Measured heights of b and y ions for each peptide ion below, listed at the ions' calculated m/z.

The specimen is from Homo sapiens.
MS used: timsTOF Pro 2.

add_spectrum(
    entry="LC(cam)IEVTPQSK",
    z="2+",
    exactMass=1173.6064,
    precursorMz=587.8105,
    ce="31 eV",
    msms=[(274.122,47,"b2"),(362.203,8,"y3"),(387.206,41,"b3"),(459.256,100,"y4"),(516.249,8,"b4"),(560.304,39,"y5"),(659.372,51,"y6"),(788.415,20,"y7"),(901.499,11,"y8")]
)

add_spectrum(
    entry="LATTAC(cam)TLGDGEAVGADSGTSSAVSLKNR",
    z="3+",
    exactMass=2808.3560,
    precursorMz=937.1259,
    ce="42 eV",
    msms=[(286.176,19,"b3"),(289.162,57,"y2"),(387.224,31,"b4"),(417.257,32,"y3"),(458.261,69,"b5"),(531.799,58,"y10++"),(560.309,55,"y11++"),(603.826,61,"y12++"),(617.373,53,"y5"),(618.292,59,"b6"),(661.339,70,"y13++"),(696.857,62,"y14++"),(716.441,81,"y6"),(719.339,57,"b7"),(725.368,20,"y15++"),(774.902,62,"y16++"),(787.478,28,"y7"),(810.421,62,"y17++"),(832.423,41,"b8"),(874.942,74,"y18++"),(903.453,14,"y19++"),(960.966,27,"y20++"),(961.543,32,"y9"),(989.477,70,"y21++"),(1046.019,43,"y22++"),(1096.543,100,"y23++"),(1176.558,31,"y24++"),(1190.536,38,"b12"),(1206.644,15,"y12"),(1212.077,19,"y25++"),(1261.573,49,"b13"),(1262.601,45,"y26++"),(1313.125,31,"y27++"),(1321.671,27,"y13"),(1348.643,72,"y28++"),(1360.641,14,"b14"),(1449.729,14,"y15"),(1488.700,14,"b16"),(1548.798,15,"y16")]
)

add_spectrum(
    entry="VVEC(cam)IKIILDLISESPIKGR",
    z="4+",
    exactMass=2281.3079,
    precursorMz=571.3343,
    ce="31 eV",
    msms=[(437.243,40,"y8++"),(488.217,35,"b4"),(570.372,100,"y5"),(601.301,52,"b5"),(657.404,74,"y6"),(786.447,71,"y7"),(873.479,45,"y8"),(986.563,40,"y9")]
)

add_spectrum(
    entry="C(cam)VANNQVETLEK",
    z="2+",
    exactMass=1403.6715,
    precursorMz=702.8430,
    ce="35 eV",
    msms=[(260.106,60,"b2"),(276.155,42,"y2"),(331.143,57,"b3"),(389.239,37,"y3"),(445.186,68,"b4"),(490.287,68,"y4"),(559.229,15,"b5"),(619.330,100,"y5"),(687.288,63,"b6"),(718.398,12,"y6"),(786.356,25,"b7"),(846.457,83,"y7"),(960.500,37,"y8"),(1074.543,28,"y9"),(1129.531,23,"b10"),(1145.580,82,"y10")]
)